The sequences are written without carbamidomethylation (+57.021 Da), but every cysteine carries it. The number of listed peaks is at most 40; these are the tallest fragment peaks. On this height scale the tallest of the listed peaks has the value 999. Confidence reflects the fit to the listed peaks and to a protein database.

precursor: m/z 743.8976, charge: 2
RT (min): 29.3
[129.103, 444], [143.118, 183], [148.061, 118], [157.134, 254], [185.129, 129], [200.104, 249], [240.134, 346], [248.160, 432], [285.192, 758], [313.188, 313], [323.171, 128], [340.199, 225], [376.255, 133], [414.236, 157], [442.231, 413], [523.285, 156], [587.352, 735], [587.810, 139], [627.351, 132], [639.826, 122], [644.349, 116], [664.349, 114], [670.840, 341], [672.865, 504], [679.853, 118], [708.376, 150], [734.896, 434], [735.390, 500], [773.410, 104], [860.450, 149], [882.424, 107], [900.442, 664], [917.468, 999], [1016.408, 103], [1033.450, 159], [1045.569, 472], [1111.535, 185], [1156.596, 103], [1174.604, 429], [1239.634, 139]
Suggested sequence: AAGIEKGSGEPNKTK [99%]
Molecular formula: C62H107N19O23
Cleavages seen: 12 of 14
Organism: Staphylococcus aureus
Neutral mass: 1485.781 Da
Explained peaks: y1-H2O 129.103, b3 200.104, y2 248.160, a4 285.192, b4 313.188, int PNK 340.199, y3 376.255, a5 414.236, b5 442.231, y10^2 523.285, y5 587.352, y11^2 587.810, b7 627.351, y12^2 644.349, y13-NH3^2 664.349, b14^2 670.840, y13^2 672.865, y14^2 708.376, precursor-H2O^2 734.896, precursor-NH3^2 735.390, y7 773.410, y8 860.450, b10-H2O 882.424, b10 900.442, y9 917.468, y10 1045.569, b12 1111.535, y11-H2O 1156.596, y11 1174.604, b13 1239.634

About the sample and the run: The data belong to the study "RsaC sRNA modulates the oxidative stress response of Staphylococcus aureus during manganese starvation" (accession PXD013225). The specimen is from Staphylococcus aureus. Cytoplasmic protein extracts from cells grown 6 h, trypsin digestion, label-free spectral count nanoLC-MS/MS (TripleTOF 5600 or Q Exactive), in triplicate. Sample details: material: cytoplasmic proteins; method: label-free nanoLC-MS/MS. Protein digestion was performed with trypsin.